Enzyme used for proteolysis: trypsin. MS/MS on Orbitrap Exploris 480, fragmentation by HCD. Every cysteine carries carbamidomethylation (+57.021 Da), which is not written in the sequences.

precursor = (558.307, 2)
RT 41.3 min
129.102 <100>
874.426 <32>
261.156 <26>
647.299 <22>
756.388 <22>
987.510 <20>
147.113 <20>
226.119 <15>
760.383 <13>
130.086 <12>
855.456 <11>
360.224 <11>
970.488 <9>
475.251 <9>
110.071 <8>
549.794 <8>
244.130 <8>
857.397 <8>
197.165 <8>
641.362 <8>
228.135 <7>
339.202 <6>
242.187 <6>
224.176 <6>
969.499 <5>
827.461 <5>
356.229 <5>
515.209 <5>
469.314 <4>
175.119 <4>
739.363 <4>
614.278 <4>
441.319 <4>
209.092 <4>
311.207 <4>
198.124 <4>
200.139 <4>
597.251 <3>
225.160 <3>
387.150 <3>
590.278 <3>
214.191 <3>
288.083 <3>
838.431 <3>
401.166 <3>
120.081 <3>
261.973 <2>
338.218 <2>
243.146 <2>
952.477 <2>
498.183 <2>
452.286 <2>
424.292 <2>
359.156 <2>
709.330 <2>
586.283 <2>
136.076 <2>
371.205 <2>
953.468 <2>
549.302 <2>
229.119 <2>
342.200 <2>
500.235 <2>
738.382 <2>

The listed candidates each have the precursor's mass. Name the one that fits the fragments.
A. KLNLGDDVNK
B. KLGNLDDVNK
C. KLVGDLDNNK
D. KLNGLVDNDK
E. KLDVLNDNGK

KLNLGDDVNK, listed as A.

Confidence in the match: 0.99
Annotated peaks: y1 (147.113); y2 (261.156); y3 (360.224); y4 (475.251); y5 (590.278); y6 (647.299); y7 (760.383); y8 (874.426); y9 (987.510); b2 (242.187); b3 (356.229); b4 (469.314); b6 (641.362); b7 (756.388); b8 (855.456); b9 (969.499); y1-H2O (129.102); y1-NH3 (130.086); y2-H2O (243.146); y2-NH3 (244.130); y8-NH3 (857.397); y9-NH3 (970.488); b2-H2O (224.176); b2-NH3 (225.160); b3-H2O (338.218); b3-NH3 (339.202); b4-NH3 (452.286); b7-H2O (738.382); b7-NH3 (739.363); b8-NH3 (838.431); b9-NH3 (952.477); a2 (214.191); a4 (441.319); a8 (827.461); parent-H2O^2 (549.302); parent-NH3^2 (549.794); int LN-CO (200.139); int LN (228.135); int GDD (288.083); int GDDV (387.150); int LGDD (401.166)